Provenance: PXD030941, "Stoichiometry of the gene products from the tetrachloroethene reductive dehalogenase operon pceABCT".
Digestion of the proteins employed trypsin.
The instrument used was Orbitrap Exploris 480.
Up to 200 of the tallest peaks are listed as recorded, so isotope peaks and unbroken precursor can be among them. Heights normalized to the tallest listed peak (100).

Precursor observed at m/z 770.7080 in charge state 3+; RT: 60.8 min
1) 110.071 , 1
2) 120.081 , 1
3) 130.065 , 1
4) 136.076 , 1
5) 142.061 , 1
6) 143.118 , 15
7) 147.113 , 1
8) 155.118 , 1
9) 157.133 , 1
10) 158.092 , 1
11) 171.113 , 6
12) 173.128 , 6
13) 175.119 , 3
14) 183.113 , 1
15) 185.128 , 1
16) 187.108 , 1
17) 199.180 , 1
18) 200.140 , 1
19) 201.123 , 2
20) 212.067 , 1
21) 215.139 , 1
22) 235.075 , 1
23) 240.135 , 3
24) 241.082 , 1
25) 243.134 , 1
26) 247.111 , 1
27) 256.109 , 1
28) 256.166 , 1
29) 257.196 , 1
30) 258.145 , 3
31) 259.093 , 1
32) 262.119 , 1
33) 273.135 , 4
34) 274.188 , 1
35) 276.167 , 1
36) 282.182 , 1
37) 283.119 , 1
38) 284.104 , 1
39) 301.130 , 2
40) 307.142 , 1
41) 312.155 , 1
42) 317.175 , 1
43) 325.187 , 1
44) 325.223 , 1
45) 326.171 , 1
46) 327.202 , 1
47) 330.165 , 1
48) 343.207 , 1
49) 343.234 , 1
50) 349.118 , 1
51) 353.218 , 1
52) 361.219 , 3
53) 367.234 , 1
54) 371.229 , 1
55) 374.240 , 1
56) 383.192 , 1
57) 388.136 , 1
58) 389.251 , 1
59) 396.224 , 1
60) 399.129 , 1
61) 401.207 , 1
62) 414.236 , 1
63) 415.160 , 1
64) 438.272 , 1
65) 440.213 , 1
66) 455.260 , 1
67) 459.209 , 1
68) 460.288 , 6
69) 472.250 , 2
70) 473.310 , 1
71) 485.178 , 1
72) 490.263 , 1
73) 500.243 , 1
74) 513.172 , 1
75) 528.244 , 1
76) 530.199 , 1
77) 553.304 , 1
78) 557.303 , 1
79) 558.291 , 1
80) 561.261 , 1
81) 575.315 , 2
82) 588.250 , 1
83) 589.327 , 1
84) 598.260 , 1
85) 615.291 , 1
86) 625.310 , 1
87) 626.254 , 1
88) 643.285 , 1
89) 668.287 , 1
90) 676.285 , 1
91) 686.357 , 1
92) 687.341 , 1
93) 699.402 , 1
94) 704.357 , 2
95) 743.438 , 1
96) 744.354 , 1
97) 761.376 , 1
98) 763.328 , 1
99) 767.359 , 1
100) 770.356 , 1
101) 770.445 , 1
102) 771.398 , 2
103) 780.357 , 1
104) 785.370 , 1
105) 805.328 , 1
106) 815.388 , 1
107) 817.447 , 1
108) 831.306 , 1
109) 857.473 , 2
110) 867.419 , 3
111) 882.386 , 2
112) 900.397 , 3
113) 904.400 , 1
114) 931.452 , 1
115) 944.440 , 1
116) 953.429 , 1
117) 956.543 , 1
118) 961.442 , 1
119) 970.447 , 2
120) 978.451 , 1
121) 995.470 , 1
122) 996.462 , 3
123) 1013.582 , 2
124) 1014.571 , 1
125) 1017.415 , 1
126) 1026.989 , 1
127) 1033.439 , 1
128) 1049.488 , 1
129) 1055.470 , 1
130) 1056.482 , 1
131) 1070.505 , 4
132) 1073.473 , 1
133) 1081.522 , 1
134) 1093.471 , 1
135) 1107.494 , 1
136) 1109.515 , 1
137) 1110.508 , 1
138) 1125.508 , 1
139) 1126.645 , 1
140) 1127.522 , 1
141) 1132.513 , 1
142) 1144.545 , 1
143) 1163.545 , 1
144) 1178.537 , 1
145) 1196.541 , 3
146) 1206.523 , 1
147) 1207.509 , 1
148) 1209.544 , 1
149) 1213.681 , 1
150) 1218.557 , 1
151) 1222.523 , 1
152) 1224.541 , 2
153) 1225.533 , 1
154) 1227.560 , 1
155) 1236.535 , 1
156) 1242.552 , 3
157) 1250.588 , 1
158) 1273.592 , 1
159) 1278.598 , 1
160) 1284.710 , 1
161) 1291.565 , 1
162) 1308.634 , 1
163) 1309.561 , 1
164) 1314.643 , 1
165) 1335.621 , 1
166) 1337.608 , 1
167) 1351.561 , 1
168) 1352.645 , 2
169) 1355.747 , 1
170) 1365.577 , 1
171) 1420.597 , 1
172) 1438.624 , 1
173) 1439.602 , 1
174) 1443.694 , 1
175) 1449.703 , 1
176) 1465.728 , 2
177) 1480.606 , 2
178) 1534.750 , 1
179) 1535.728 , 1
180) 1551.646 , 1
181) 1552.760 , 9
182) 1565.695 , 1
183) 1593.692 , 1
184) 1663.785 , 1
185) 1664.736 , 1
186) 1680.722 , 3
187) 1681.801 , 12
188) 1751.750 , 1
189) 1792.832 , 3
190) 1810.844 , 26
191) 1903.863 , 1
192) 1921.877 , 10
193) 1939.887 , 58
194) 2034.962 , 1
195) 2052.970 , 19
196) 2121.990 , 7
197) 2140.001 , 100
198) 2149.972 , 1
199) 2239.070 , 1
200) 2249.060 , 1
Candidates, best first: {"AVSIEEESLRAEEYEDALTR": "99%"}
PTMs: none; Precursor error: -0.1 ppm; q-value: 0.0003; Precursor neutral mass: 2309.102 Da; Order not fixed by the main ion series: none
Interpreted peaks:
m/z 175.119: y1
m/z 276.167: y2
m/z 389.251: y3
m/z 460.288: y4
m/z 575.315: y5
m/z 704.357: y6
m/z 867.419: y7
m/z 996.462: y8
m/z 1125.508: y9
m/z 1196.541: y10
m/z 1352.645: y11
m/z 1465.728: y12
m/z 1552.760: y13
m/z 1681.801: y14
m/z 1810.844: y15
m/z 1939.887: y16
m/z 970.447: y16^2
m/z 2052.970: y17
m/z 1026.989: y17^2
m/z 2140.001: y18
m/z 1070.505: y18^2
m/z 2239.070: y19
m/z 171.113: b2
m/z 258.145: b3
m/z 371.229: b4
m/z 1314.643: b12
m/z 1443.694: b13
m/z 1921.877: b17
m/z 961.442: b17^2
m/z 2034.962: b18
m/z 158.092: y1-NH3
m/z 557.303: y5-H2O
m/z 558.291: y5-NH3
m/z 978.451: y8-H2O
m/z 1107.494: y9-H2O
m/z 1178.537: y10-H2O
m/z 1335.621: y11-NH3
m/z 1534.750: y13-H2O
m/z 1535.728: y13-NH3
m/z 1663.785: y14-H2O
m/z 1792.832: y15-H2O
m/z 2121.990: y18-H2O
m/z 240.135: b3-H2O
m/z 353.218: b4-H2O
m/z 1903.863: b17-H2O
m/z 143.118: a2
m/z 343.234: a4
m/z 157.133: int AL-CO
m/z 173.128: int SI-CO
m/z 183.113: int SI-H2O
m/z 185.128: int AL
m/z 187.108: int VS
m/z 201.123: int SI
m/z 215.139: int LT
m/z 241.082: int EE-H2O
m/z 243.134: int IE
m/z 259.093: int EE
m/z 312.155: int SIE-H2O
m/z 330.165: int SIE
m/z 388.136: int EEE
m/z 459.209: int SIEE
m/z 136.076: imm. Y